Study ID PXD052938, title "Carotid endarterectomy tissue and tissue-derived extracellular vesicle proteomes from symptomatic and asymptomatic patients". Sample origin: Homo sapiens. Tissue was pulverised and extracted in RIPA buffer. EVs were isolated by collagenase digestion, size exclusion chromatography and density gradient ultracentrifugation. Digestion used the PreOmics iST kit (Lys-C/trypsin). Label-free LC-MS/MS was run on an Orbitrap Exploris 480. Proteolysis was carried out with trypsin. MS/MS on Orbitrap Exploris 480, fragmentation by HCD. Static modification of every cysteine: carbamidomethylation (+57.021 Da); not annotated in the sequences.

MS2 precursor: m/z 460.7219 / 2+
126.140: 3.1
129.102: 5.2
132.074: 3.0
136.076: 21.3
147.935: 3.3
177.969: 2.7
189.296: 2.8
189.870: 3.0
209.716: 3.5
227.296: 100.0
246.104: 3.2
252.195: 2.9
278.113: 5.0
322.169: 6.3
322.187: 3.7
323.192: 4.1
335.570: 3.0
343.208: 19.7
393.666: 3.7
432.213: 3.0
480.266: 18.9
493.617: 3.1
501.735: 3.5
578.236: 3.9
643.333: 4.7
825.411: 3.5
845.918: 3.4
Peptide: GGYYHPAR
Estimated confidence: 98%
Modifications: none
Formula: C42H57N13O11
Monoisotopic mass: 919.4300 Da
Precursor error: -0.9 ppm
Share of listed intensity explained: 34%
Cleavages seen: 4 of 7
Order not fixed by the main ion series: G2-Y3, P6-R8
Ions assigned: 343.21 y3; 480.27 y4; 643.33 y5; 322.17 y5^2+; 432.21 y7^2+; 278.11 b3; 578.24 b5; 136.08 imm(Y)